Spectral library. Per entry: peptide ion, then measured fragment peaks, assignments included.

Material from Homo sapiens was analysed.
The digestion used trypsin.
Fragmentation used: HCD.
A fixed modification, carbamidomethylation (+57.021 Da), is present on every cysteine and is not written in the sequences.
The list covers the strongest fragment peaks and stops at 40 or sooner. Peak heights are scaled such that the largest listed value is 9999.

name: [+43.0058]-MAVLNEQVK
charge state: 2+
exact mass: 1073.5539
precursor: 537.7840
# mz	I(rel)	Ion
900.515	4426	y8
829.478	3855	y7
730.409	8500	y6
713.383	351	y6-NH3
647.325	1457
617.326	4419	y5
600.300	376	y5-NH3
584.304	453
518.282	963
503.283	862	y4
485.236	471	internal LNEQ
471.221	381	internal NEQV
374.240	530	y3
372.151	610	internal NEQ
357.178	345	internal LNE
345.159	2807	b3
317.164	1136	a3
316.060	351
302.153	611
260.197	484
256.166	382
246.181	635	y2
246.091	9999	b2
228.134	625	internal LN
213.160	495	internal VL
203.085	1980
185.165	777	internal VL-CO
175.090	1192
175.054	9540	b1
171.113	554	internal AV
147.113	1871	y1
147.059	4065	a1
143.118	804	internal AV-CO
143.082	463
136.076	378
130.086	881	y1-NH3
129.102	585	y1-H2O
115.087	417
104.053	4155	immonium M
101.071	482	immonium Q
Confidence in the match: 99%